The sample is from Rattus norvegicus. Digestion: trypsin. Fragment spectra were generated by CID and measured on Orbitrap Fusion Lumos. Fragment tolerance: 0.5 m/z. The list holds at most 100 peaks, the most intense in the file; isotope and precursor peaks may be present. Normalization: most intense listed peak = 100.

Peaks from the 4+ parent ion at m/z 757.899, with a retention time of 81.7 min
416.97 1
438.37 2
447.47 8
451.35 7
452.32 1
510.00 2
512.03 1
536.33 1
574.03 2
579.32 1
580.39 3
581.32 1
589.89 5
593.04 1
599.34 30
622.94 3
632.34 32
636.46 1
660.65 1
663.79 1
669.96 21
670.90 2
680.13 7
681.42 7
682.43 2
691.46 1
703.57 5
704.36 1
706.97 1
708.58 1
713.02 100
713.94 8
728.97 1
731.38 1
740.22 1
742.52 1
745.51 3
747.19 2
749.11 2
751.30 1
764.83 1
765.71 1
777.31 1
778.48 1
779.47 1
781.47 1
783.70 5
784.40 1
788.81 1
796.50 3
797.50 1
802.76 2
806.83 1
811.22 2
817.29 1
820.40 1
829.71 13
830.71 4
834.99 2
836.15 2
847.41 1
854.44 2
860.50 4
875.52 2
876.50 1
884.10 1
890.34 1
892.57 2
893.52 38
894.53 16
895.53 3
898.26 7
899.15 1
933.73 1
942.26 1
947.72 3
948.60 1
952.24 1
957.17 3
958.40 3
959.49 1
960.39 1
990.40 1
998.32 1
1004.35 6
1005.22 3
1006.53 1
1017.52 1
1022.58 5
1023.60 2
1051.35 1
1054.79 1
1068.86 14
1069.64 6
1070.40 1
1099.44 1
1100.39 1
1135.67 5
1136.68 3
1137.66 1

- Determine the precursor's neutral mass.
  Taking the proton mass 1.00728 off the m/z and then multiplying by 4 gives 3027.567 Da.

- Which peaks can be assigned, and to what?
  451.35 [y1]; 452.32 [y1 iso1]; 580.39 [y2]; 581.32 [y2 iso1]; 599.34 [b13 3+]; 632.34 [b14 3+]; 669.96 [b15 3+]; 681.42 [y3]; 682.43 [y3 iso1]; 703.57 [b3]; 713.02 [b16 3+]; 796.50 [y4]; 797.50 [y4 iso1]; 829.71 [b12 2+]; 875.52 [y5-H2O]; 876.50 [y5-H2O iso1]; 893.52 [y5]; 894.53 [y5 iso1]; 947.72 [b14 2+]; 1022.58 [y6]; 1023.60 [y6 iso1]; 1068.86 [b16 2+]; 1135.67 [y7]; 1136.68 [y7 iso1]

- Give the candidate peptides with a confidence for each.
  (tmtpro)-RELEGEQPDGLEHVLEPDTEK(tmtpro) (0.99)

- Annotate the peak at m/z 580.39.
  You are looking at y2 at m/z 580.39, which corresponds to the last 2 residues (EK), charge 1+.